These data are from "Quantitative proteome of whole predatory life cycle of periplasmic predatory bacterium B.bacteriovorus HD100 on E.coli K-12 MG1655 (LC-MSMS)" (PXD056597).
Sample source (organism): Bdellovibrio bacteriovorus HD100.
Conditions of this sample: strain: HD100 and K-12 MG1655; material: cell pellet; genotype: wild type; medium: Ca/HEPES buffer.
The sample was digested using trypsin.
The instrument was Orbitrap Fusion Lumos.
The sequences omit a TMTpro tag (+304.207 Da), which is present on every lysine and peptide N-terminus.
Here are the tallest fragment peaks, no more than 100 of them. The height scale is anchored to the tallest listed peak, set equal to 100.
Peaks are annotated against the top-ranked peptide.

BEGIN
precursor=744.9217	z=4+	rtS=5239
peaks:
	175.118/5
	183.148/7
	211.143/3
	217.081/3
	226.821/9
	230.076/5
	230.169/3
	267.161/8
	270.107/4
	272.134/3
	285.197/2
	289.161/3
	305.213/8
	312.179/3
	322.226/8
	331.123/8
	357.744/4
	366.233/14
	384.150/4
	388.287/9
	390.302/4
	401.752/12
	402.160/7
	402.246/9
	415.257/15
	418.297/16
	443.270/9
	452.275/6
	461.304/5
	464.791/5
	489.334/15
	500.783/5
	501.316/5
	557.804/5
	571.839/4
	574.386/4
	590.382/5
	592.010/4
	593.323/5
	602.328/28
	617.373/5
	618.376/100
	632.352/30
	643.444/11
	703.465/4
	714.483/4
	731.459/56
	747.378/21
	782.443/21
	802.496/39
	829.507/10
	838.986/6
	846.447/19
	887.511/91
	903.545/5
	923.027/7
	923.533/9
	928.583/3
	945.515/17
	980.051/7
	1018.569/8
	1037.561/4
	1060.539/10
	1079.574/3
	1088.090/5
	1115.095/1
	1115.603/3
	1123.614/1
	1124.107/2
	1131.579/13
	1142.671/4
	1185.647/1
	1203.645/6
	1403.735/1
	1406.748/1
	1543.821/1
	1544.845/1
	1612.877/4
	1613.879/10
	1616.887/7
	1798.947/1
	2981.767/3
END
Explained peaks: 175.118 -> y1 +R, 289.161 -> y2 +N, 402.246 -> y3 +I, 501.316 -> y4 +V, 632.352 -> y5 +M, 747.378 -> y6 +D, 846.447 -> y7 +V, 945.515 -> y8 +V, 1060.539 -> y9 +D, 1131.579 -> y10 +A, 782.443 -> y11++ +K, 838.986 -> y12++ +I, 887.511 -> y13++ +P, 592.010 -> y13+++, 923.027 -> y14++ +A, 980.051 -> y15++ +N, 1037.561 -> y16++ +D, 1088.090 -> y17++ +T, 1123.614 -> y18++ +A, 418.297 -> b1 +I, 489.334 -> b2 +A, 618.376 -> b3 +E, 731.459 -> b4 +I, 802.496 -> b5 +A, 903.545 -> b6 +T, 1018.569 -> b7 +D, 1203.645 -> b9 +NA, 272.134 -> y2-NH3, 1079.574 -> y17-NH3++, 1115.095 -> y18-NH3++, 1185.647 -> b9-H2O, 390.302 -> a1, 590.382 -> a3, 703.465 -> a4, 183.148 -> internal-PI-CO, 211.143 -> internal-PI, 217.081 -> internal-TD, 230.076 -> internal-DN, 331.123 -> internal-TDN, 402.160 -> internal-ATDN, 643.444 -> internal-PIK, 714.483 -> internal-APIK, 829.507 -> internal-PIKAD, 305.213 -> whole tag, 923.533 -> y14++ 13C, 1115.603 -> y18-NH3++ 13C, 1124.107 -> y18++ 13C
Suggested sequence: IAEIATDNAPIKADVVDMVINR, probability 99%
Molecular formula: C118[13C]14H224N30[15N]4O40S; Precursor mass error: -1.1 ppm; Bond coverage: 21 of 21; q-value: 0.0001; Protein: 2-methylcitrate dehydratase (Bd2500, Q6MKA6); Protein positions: 25-46; Species: Bdellovibrio bacteriovorus; Residues the ladder does not order: none